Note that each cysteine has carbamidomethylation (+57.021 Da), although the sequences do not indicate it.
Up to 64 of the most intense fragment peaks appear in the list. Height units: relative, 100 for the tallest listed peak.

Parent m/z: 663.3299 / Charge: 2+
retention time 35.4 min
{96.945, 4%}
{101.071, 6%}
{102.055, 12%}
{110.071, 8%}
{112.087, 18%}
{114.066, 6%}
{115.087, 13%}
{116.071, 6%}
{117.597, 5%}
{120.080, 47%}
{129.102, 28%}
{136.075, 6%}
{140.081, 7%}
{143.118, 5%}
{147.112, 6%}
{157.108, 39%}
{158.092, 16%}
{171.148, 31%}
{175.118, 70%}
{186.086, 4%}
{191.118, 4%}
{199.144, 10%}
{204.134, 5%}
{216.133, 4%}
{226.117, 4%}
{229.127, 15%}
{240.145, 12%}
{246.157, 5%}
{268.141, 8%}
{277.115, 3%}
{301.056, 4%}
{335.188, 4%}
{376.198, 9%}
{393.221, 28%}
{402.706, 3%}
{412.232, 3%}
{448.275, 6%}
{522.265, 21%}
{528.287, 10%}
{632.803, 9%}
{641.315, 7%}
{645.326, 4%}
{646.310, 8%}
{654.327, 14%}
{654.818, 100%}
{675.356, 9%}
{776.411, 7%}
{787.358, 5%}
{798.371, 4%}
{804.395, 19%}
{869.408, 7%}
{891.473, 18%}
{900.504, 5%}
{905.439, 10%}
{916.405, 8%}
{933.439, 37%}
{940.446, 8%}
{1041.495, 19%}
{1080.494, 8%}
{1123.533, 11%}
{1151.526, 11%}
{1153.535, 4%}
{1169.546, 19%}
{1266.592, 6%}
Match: RQTAAFEEFAR (high)
Mods: none; Theoretical neutral mass: 1324.6524 Da; Share of listed intensity explained: 69%; Bonds covered: 10 of 10; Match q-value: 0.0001; Protein's organism: Nitrospira moscoviensis
Assigned peaks:
{96.945, 4%} "n/a"
{101.071, 6%} "imm Q"
{102.055, 12%} "imm E"
{110.071, 8%} "n/a"
{112.087, 18%} "imm R-NH3"
{114.066, 6%} "n/a"
{115.087, 13%} "n/a"
{116.071, 6%} "n/a"
{117.597, 5%} "n/a"
{120.080, 47%} "imm F"
{129.102, 28%} "n/a"
{136.075, 6%} "n/a"
{140.081, 7%} "n/a"
{143.118, 5%} "n/a"
{147.112, 6%} "n/a"
{157.108, 39%} "y1-H2O"
{158.092, 16%} "y1-NH3"
{171.148, 31%} "n/a"
{175.118, 70%} "y1"
{186.086, 4%} "n/a"
{191.118, 4%} "n/a"
{199.144, 10%} "n/a"
{204.134, 5%} "n/a"
{216.133, 4%} "n/a"
{226.117, 4%} "n/a"
{229.127, 15%} "y2-NH3"
{240.145, 12%} "n/a"
{246.157, 5%} "y2"
{268.141, 8%} "b2-NH3"
{277.115, 3%} "int FE"
{301.056, 4%} "n/a"
{335.188, 4%} "n/a"
{376.198, 9%} "y3-NH3"
{393.221, 28%} "y3"
{402.706, 3%} "b7++"
{412.232, 3%} "n/a"
{448.275, 6%} "n/a"
{522.265, 21%} "y4"
{528.287, 10%} "b5"
{632.803, 9%} "n/a"
{641.315, 7%} "n/a"
{645.326, 4%} "n/a"
{646.310, 8%} "n/a"
{654.327, 14%} "precursor-H2O++"
{654.818, 100%} "precursor-NH3++"
{675.356, 9%} "b6"
{776.411, 7%} "n/a"
{787.358, 5%} "b7-NH3"
{798.371, 4%} "y6"
{804.395, 19%} "b7"
{869.408, 7%} "y7"
{891.473, 18%} "n/a"
{900.504, 5%} "n/a"
{905.439, 10%} "a8"
{916.405, 8%} "b8-NH3"
{933.439, 37%} "b8"
{940.446, 8%} "y8"
{1041.495, 19%} "y9"
{1080.494, 8%} "b9"
{1123.533, 11%} "n/a"
{1151.526, 11%} "b10"
{1153.535, 4%} "n/a"
{1169.546, 19%} "y10"
{1266.592, 6%} "n/a"

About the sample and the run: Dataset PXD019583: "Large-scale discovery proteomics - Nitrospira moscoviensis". The sample material stems from Nitrospira moscoviensis. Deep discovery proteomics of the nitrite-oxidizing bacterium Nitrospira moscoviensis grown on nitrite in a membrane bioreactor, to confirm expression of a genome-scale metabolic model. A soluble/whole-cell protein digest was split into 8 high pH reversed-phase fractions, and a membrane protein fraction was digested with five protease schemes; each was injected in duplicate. Sample details: run type: fraction series; strain: M-1; genome: NZ_CP011801.1; material: cells; medium: NOB mineral salts medium with nitrite; setting: membrane bioreactor, steady state; extract: soluble protein fraction, high pH reversed-phase fractionated; fraction: high pH fraction 4. The enzyme used for digestion was trypsin. Instrument of acquisition: Q Exactive.